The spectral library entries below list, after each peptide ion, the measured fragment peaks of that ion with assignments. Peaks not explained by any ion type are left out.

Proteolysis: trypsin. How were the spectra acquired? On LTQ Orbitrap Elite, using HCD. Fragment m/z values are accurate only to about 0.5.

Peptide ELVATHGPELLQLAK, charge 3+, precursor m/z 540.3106
147.14 / 0.08 "y1"
215.16 / 0.36 "a2"
218.21 / 0.09 "y2"
225.13 / 0.08 "b2-H2O"
243.14 / 0.10 "b2"
324.19 / 0.11 "b3-H2O"
331.24 / 0.07 "y3"
441.33 / 0.03 "y4-H2O"
459.41 / 0.10 "y4"
553.36 / 0.23 "y10 2+"
572.41 / 0.11 "y5"
573.45 / 0.05 "y5 M+1"
603.88 / 0.16 "y11 2+"
630.62 / 0.14 "y12-H2O 2+"
639.66 / 1.00 "y12 2+"
685.54 / 0.06 "y6"
686.44 / 0.04 "y6 M+1"
689.15 / 0.58 "y13 2+"
805.48 / 0.02 "b8"
911.62 / 0.10 "y8"
912.60 / 0.06 "y8 M+1"
968.64 / 0.24 "y9"
969.61 / 0.16 "y9 M+1"
1105.65 / 0.02 "y10"
Probability: 99%

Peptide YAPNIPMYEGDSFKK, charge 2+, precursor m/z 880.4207
147.15 / 0.03 "y1"
404.28 / 0.15 "y3-H2O"
422.37 / 0.04 "y3"
446.37 / 0.06 "b4"
509.26 / 0.08 "y4"
542.39 / 0.03 "b5-NH3"
559.27 / 0.04 "b5"
663.54 / 0.08 "y6-H2O"
681.41 / 0.04 "y6"
763.57 / 0.29 "y13 2+"
973.50 / 0.06 "y8"
974.54 / 0.04 "y8 M+1"
1104.51 / 0.05 "y9"
1105.62 / 0.04 "y9 M+1"
1183.67 / 0.05 "y10-H2O"
1201.63 / 1.00 "y10"
1202.64 / 0.37 "y10 M+1"
1314.62 / 0.06 "y11"
1315.66 / 0.05 "y11 M+1"
1428.83 / 0.03 "y12"
1525.81 / 0.08 "y13"
1526.75 / 0.03 "y13 M+1"
Probability: 99%

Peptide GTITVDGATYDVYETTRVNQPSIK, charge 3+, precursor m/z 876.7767
158.95 / 0.02 "b2"
254.18 / 0.09 "b3-H2O"
355.21 / 0.11 "b4-H2O"
373.21 / 0.06 "b4"
444.33 / 0.07 "y4"
454.31 / 0.09 "b5-H2O"
455.26 / 0.03 "b5-H2O M+1"
753.13 / 0.12 "y20 3+"
767.95 / 0.03 "y13 2+"
825.54 / 0.04 "y14 2+"
907.17 / 0.05 "y15 2+"
957.88 / 0.09 "y16 2+"
1021.88 / 0.12 "y18 2+"
1070.46 / 0.10 "y19-H2O 2+ or y19-NH3 2+"
1079.39 / 1.00 "y19 2+"
1128.97 / 0.26 "y20 2+"
1179.47 / 0.25 "y21 2+"
1435.85 / 0.02 "y12"
Probability: 99%